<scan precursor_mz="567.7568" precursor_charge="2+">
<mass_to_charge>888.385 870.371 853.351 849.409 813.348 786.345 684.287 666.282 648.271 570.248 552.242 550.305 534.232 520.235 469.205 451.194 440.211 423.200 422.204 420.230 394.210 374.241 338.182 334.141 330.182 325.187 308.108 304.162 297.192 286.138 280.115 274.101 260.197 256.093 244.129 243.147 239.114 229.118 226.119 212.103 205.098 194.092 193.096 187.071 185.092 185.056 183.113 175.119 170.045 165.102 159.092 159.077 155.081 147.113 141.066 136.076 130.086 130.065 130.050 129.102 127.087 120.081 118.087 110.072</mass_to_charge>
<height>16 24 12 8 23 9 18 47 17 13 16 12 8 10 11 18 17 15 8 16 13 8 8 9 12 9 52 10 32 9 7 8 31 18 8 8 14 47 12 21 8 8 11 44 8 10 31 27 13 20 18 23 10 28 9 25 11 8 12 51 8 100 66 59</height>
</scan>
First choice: ETTHTNFGEV
Confidence in the match: confident
Mods: none; Intensity explained: 38%; Protein: Ubiquitin thioesterase OTU (LOC118268297, A0A9R0D3E0); Protein positions: 300-309; Species: Spodoptera frugiperda; Neutral mass: 1133.499 Da; Order not shown by the fragments: E1-H4, F7-G8
Assigned peaks:
y1	118.087
b4	469.205
b5	570.248
b6	684.287
b8	888.385
y2-H2O	229.118
y3-H2O	286.138
y7-NH3	786.345
b4-H2O	451.194
b5-H2O	552.242
b6-H2O	666.282
b6-NH3^2+	334.141
b7-H2O	813.348
b8-H2O	870.371
immonium H	110.072
immonium F	120.081

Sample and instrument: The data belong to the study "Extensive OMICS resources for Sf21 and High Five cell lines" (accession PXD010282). The study covers Spodoptera frugiperda and Trichoplusia ni. Sample details: strain: Sf21; material: cells; extract: tryptic peptides, high pH reversed-phase prefractionated; method: MaxQuant Andromeda peak list, HCD FTMS. Digestion was done with trypsin. Fragment peaks have been charge-reduced to 1+ wherever their charge could be determined.